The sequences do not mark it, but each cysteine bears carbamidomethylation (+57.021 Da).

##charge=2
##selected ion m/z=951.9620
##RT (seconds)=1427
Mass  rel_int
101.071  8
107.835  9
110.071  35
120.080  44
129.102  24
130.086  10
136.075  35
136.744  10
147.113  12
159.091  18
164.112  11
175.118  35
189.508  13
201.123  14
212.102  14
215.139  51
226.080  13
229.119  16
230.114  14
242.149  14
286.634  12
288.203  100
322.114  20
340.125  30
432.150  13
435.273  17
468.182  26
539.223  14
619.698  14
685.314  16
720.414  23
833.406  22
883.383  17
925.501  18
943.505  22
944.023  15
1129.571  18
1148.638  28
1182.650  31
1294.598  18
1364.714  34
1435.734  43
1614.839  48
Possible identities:
* DSHQASEASDLVLDIFR: 0.90
PTMs: none
Elemental formula: C81H127N23O30
Calculated monoisotopic mass: 1901.9119 Da
Bond coverage: 6 of 16
Protein: RNA polymerase sigma factor RpoD (rpoD, Q9KUK1)
Taxon: Vibrio cholerae
Precursor neutral mass: 1901.909 Da
Order taken from the database: D1-H3, S6-E7, A8-D14, I15-F16
Matched peaks: 175.118 (y1); 435.273 (y3); 1148.638 (y10); 1364.714 (y12); 1435.734 (y13); 340.125 (b3); 468.182 (b4); 539.223 (b5); 322.114 (b3-H2O); 101.071 (immonium Q); 110.071 (immonium H); 120.080 (immonium F)

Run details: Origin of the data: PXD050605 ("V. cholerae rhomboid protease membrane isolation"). The sample is from Vibrio cholerae O1 biovar El Tor str. N16961. Conditions of this sample: strain: N16961; material: membrane fraction; fraction: gel band 10. Peptides were generated by digestion with trypsin. Instrument | Orbitrap Fusion Lumos.